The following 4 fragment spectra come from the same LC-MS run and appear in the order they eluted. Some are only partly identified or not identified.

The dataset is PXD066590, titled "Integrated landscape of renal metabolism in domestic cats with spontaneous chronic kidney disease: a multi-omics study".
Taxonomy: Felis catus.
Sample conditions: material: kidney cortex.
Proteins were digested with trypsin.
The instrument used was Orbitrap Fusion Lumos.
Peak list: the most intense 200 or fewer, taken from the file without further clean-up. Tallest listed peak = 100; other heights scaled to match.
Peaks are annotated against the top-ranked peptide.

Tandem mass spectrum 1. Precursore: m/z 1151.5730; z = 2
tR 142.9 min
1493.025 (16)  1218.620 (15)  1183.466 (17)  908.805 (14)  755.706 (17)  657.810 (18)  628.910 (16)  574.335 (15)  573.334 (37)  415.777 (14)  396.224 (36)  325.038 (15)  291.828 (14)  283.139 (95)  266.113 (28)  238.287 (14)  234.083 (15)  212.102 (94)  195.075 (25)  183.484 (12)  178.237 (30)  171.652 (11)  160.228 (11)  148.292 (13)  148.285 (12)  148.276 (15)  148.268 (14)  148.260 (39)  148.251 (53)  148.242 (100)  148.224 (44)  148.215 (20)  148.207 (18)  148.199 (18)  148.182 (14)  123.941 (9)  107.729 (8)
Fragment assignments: 573.334 y5, 212.102 b2 +NP, 283.139 b3 +A, 396.224 b4 +I, 657.810 y11-NH3^2+, 195.075 b2-NH3, 266.113 b3-NH3, 574.335 y5 13C
Possible identities:
* NPAIIFEDANLEEC(cam)IPTTVR (prob. 60%)
Neutral mass: 2301.131 Da

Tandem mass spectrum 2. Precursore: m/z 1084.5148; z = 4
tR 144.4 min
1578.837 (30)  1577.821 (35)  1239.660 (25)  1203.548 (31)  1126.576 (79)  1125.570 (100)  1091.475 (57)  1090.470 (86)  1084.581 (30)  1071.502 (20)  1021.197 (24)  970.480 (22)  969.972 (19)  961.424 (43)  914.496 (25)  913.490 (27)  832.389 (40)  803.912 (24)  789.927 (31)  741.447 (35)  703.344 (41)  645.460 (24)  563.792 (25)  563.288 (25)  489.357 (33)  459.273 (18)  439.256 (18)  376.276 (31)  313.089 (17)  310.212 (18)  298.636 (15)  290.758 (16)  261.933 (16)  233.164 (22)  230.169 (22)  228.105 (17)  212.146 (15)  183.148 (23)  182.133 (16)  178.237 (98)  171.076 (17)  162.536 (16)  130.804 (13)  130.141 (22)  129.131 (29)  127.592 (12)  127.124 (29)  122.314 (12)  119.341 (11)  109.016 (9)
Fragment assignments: 376.276 y1 +K(tmt), 645.460 y3 +LR, 969.972 y14^2+, 459.273 b2 +(tmt)-TQ, 703.344 b4 +ED, 832.389 b5 +E, 961.424 b6 +E, 1090.470 b7 +E, 1203.548 b8 +I, 230.169 tag ion, 127.124 reporter ion, 129.131 reporter ion, 130.141 reporter ion, 970.480 y14^2+ 13C, 1091.475 b7 13C
Possible identities:
* (tmt)-TQEDEEEISTSPGVSEFVSDAFDSC(cam)NLNQEDLRK(tmt) at M+1 (prob. 85%)
Modified residues: a TMT 6/10/11-plex tag on the N-terminus, carbamidomethylation on C25 and a TMT 6/10/11-plex tag on K34
Matched intensity: 35%
Cleavages seen: 9 of 33
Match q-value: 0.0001
Neutral mass: 4334.030 Da (M+1 peak)

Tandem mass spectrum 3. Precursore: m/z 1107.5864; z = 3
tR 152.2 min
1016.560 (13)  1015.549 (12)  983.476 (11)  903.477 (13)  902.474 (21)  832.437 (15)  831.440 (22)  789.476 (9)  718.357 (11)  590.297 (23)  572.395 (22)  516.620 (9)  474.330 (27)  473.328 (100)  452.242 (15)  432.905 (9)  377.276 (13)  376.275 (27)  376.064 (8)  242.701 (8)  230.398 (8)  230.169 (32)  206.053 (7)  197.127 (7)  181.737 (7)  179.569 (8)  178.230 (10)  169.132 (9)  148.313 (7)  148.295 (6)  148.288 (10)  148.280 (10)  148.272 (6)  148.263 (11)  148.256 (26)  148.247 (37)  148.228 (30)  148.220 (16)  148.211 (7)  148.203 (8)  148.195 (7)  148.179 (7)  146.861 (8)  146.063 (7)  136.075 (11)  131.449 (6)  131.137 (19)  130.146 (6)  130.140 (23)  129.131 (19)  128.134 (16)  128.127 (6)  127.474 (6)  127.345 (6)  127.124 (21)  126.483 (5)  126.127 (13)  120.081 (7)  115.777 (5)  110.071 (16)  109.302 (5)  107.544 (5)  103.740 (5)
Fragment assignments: 376.275 y1 +K(tmt), 473.328 y2 +P, 572.395 y3 +V, 590.297 b4, 718.357 b6 +GA, 831.440 b7 +I, 902.474 b8 +A, 169.132 int. VP-CO, 197.127 int. VP, 110.071 imm. H, 120.081 imm. F, 136.075 imm. Y, 230.169 tag ion, 126.127 reporter ion, 127.124 reporter ion, 128.127 reporter ion, 128.134 reporter ion, 129.131 reporter ion, 130.140 reporter ion, 130.146 reporter ion, 131.137 reporter ion, 377.276 y1 13C, 474.330 y2 13C, 832.437 b7 13C, 903.477 b8 13C
Possible identities:
* (tmt)-SGTDGAIALTGVDEAYTLEEFQHLVPK(tmt) at M+1 (prob. 90%)
Modified residues: a TMT 6/10/11-plex tag on the N-terminus and a TMT 6/10/11-plex tag on K27
Matched intensity: 57%
Cleavages seen: 7 of 26
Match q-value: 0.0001
Neutral mass: 3319.737 Da (M+1 peak)

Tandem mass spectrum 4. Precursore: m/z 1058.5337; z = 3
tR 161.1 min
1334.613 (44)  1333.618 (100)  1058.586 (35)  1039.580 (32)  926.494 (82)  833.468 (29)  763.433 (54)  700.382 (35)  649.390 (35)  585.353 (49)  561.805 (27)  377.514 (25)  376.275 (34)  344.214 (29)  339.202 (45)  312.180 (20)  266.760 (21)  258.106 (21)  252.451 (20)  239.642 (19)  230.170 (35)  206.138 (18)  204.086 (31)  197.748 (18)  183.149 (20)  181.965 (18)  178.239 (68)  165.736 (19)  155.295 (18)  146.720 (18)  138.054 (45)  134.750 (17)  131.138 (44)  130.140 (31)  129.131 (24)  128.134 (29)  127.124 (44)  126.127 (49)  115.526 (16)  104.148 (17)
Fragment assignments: 376.275 y1 +K(tmt), 649.390 y3 +C(cam)L, 763.433 y4 +N, 926.494 y5 +Y, 1039.580 y6 +I, 344.214 b1 +(tmt)-N, 585.353 b3 +LQ, 700.382 b4 +D, 1333.618 b9, 258.106 int. QE, 339.202 int. PIQ, 230.170 tag ion, 126.127 reporter ion, 127.124 reporter ion, 128.134 reporter ion, 129.131 reporter ion, 130.140 reporter ion, 131.138 reporter ion, 1334.613 b9 13C
Possible identities:
* (tmt)-NLQDNFQEDPIQMSMIIYNC(cam)LK(tmt) at M+1 (prob. 90%)
Modified residues: a TMT 6/10/11-plex tag on the N-terminus, carbamidomethylation on C20 and a TMT 6/10/11-plex tag on K22
Matched intensity: 61%
Cleavages seen: 9 of 21
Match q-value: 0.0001
Neutral mass: 3172.579 Da (M+1 peak)